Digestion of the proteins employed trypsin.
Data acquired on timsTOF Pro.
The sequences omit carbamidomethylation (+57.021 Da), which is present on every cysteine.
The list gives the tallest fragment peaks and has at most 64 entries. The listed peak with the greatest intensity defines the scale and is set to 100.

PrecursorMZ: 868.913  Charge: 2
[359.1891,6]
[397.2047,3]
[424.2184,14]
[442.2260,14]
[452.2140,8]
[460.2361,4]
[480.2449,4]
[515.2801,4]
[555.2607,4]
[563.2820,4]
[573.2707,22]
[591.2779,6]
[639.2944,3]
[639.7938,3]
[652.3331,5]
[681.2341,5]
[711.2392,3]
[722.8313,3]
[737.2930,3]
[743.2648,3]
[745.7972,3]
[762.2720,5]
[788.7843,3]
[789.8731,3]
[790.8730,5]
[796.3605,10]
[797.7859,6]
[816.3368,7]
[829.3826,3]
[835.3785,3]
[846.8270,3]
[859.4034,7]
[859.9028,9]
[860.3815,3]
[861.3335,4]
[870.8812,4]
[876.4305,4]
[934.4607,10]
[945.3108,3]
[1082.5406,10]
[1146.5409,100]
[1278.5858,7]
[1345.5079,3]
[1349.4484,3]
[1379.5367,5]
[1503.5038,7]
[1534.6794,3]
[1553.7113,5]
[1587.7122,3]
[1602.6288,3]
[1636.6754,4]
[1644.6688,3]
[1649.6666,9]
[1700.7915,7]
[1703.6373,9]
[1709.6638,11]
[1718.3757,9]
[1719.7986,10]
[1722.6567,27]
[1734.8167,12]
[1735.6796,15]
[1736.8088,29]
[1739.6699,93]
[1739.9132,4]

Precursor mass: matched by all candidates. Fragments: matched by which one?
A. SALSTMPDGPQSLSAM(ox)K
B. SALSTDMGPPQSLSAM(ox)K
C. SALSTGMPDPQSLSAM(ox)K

Option A.

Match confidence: almost certain, 99%
Peak labels:
  452.2140 y4
  652.3331 y6 +SL
  934.4607 y9 +GPQ
  1146.5409 y11 +PD
  639.2944 y12++ +M
  789.8731 y15++ +LST
  359.1891 b4
  460.2361 b5 +T
  591.2779 b6 +M
  860.3815 b9 +PDG
  1082.5406 y11-CH4SO
  442.2260 b5-H2O
  573.2707 b6-H2O
  563.2820 a6
  859.9028 p-H2O++
  1736.8088 p
  639.7938 y12++ isotope